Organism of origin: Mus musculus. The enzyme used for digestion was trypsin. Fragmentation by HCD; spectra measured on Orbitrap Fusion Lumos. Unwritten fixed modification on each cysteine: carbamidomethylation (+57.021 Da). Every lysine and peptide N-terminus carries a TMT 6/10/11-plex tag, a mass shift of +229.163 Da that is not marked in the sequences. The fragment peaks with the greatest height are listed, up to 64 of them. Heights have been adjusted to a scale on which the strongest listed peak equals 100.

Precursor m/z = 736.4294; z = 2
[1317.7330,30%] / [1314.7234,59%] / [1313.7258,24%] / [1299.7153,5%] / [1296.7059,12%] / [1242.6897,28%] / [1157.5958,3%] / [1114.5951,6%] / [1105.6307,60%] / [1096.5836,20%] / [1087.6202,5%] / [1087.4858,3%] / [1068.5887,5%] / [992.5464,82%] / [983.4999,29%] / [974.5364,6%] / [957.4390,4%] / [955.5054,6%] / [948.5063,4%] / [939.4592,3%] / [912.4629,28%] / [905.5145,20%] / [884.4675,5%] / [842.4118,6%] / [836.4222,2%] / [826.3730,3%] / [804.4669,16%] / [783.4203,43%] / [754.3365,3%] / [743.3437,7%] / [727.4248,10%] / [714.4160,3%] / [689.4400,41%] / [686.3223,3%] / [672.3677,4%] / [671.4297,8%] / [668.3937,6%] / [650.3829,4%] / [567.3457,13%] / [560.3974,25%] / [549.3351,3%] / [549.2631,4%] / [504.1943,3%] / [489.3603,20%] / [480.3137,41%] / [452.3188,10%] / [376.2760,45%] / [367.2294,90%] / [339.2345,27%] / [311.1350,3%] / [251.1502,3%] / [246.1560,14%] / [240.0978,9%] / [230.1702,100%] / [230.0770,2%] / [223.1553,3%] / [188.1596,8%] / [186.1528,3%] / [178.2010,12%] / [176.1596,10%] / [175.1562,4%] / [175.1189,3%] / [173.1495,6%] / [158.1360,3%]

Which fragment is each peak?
{"tag ion": 230.17, "a1+": 339.23, "b1+": 367.23, "y1+": 376.28, "a2+": 452.32, "b2+": 480.31, "y2+": 489.36, "b3-H2O+": 549.34, "y3+": 560.40, "b3+": 567.35, "b4-H2O+": 650.38, "b4+": 668.39, "y4-H2O+": 671.43, "y4+": 689.44, "precursor-H2O++": 727.42, "b5+": 783.42, "y5+": 804.47, "a6+": 884.47, "y6+": 905.51, "b6+": 912.46, "a7+": 955.51, "y7-H2O+": 974.54, "b7+": 983.50, "y7+": 992.55, "a8+": 1068.59, "y8-H2O+": 1087.62, "b8+": 1096.58, "y8+": 1105.63}

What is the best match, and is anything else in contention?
{"HISTDEALK": "99%"}

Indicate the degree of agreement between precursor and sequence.
The m/z should be 736.4297 in theory, so the error is -0.4 ppm.